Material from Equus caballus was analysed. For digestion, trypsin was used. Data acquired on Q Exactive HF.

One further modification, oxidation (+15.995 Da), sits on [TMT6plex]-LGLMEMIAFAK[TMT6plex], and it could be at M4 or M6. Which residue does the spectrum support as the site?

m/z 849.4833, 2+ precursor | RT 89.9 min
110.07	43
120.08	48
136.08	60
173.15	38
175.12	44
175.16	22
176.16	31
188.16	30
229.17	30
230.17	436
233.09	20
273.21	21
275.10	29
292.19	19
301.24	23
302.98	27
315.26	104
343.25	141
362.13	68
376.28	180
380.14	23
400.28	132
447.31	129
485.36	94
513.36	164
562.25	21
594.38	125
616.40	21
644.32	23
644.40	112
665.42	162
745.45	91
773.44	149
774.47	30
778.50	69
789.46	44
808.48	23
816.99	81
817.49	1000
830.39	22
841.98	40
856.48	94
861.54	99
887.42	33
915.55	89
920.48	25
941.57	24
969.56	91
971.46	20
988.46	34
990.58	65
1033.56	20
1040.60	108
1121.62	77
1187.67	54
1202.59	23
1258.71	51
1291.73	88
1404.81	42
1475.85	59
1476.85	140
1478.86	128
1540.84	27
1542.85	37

Localized to M6: [TMT6plex]-LGLMEM[Oxidation]IAFAK[TMT6plex]. It is M6, and not M4, that fits b4 at 644.40 and b5 at 773.44.

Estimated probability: 0.99
Annotated peaks: 376.28 = y1, 447.31 = y2, 594.38 = y3, 665.42 = y4, 778.50 = y5, 343.25 = b1, 400.28 = b2, 513.36 = b3, 644.40 = b4, 773.44 = b5, 920.48 = b6, 1033.56 = b7, 861.54 = y6-CH4SO, 990.58 = y7-CH4SO, 1121.62 = y8-CH4SO, 1291.73 = y10-CH4SO, 856.48 = b6-CH4SO, 969.56 = b7-CH4SO, 1040.60 = b8-CH4SO, 1187.67 = b9-CH4SO, 1258.71 = b10-CH4SO, 315.26 = a1, 485.36 = a3, 616.40 = a4, 745.45 = a5, 817.49 = prec-CH4SO²⁺, 120.08 = imm. F, 230.17 = whole tag